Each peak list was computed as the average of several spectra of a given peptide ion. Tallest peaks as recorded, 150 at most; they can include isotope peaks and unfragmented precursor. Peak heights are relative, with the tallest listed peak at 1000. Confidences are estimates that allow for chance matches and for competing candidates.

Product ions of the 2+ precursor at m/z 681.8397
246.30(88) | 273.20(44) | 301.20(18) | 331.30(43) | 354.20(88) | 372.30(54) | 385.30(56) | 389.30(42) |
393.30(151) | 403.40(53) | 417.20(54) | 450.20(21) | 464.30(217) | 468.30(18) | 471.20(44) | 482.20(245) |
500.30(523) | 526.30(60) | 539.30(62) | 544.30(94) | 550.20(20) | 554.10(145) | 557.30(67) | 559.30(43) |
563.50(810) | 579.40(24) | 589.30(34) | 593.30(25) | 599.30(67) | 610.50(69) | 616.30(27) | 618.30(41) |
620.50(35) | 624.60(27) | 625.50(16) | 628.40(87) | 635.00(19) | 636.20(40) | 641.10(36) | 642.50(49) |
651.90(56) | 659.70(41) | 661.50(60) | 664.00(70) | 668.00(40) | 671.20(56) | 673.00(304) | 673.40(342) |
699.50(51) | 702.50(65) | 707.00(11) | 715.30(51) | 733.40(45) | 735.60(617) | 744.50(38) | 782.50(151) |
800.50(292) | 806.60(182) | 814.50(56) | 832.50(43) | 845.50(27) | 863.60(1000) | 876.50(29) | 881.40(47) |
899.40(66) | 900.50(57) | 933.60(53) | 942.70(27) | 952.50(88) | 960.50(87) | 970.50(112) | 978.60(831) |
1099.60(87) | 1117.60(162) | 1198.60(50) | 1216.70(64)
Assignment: C[Pyro-carbamidomethyl]LKDGAGDVAFVK
Match probability: 99%
Intensity explained: 73% | Cleavages seen: 10 of 12 | Stretches of unproven order: C1-L2, G7-D8
Peak annotations: 246.30 -> y2, 385.30 -> b3, 393.30 -> y3, 464.30 -> y4, 482.20 -> b4-H2O, 500.30 -> b4, 539.30 -> b5-H2O, 554.10 -> y11^2, 557.30 -> b5, 563.50 -> y5, 628.40 -> b6, 661.50 -> y6-NH3, 673.00 -> p-H2O^2, 735.60 -> y7, 782.50 -> b8-H2O, 800.50 -> b8, 806.60 -> y8, 845.50 -> y9-H2O, 863.60 -> y9, 881.40 -> b9-H2O, 952.50 -> b10-H2O, 960.50 -> y10-H2O, 970.50 -> b10, 978.60 -> y10, 1099.60 -> b11-H2O, 1117.60 -> b11, 1198.60 -> b12-H2O, 1216.70 -> b12

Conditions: Material from Homo sapiens was analysed. Ions fragmented via CID. MS2 resolution: low (0.5 m/z tolerance).